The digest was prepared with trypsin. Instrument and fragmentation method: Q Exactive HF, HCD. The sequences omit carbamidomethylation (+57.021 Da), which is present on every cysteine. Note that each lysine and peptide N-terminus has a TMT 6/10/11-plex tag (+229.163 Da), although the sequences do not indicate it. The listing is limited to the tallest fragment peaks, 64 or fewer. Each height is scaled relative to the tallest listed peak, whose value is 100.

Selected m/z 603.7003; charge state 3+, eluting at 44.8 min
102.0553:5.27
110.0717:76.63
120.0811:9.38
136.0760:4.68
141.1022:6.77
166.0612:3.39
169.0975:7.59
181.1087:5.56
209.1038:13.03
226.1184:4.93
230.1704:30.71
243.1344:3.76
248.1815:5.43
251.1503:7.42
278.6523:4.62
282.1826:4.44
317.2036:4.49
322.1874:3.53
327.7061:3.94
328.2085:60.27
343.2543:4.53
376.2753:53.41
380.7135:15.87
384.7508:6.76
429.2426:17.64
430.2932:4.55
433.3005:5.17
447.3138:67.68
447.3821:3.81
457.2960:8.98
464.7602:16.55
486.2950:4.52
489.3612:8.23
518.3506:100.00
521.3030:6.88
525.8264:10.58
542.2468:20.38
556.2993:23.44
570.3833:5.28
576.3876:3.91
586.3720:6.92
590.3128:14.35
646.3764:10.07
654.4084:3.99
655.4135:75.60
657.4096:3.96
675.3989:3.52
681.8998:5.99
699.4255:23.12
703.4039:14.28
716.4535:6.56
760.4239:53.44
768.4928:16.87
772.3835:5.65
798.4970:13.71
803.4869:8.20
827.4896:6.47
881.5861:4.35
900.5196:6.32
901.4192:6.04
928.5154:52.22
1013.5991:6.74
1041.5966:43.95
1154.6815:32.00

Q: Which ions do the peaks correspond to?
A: 376.2753: y1, 447.3138: y2, 518.3506: y3, 655.4135: y4, 328.2085: y4++, 768.4928: y5, 384.7508: y5++, 881.5861: y6, 317.2036: b1, 430.2932: b2, 590.3128: b3, 703.4039: b4, 760.4239: b5, 928.5154: b7, 1041.5966: b8, 1154.6815: b9, 646.3764: b10++, 681.8998: b11++, 900.5196: a7, 1013.5991: a8, 141.1022: internal PA-CO, 169.0975: internal PA, 181.1087: internal HA-CO, 209.1038: internal HA, 226.1184: internal GPA, 251.1503: internal IH, 282.1826: internal PAL, 110.0717: imm H, 230.1704: whole tag

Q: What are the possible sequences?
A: SLCLGPALIHAAK [0.99]
Likely interfering peptide: QVIEVLETDPHFR, charge 3, m/z 604.67; its peaks: 322.1874: y2, 457.2960: b2, 556.2993: y4, 570.3833: b3, 699.4255: b4, 798.4970: b5, 901.4192: y7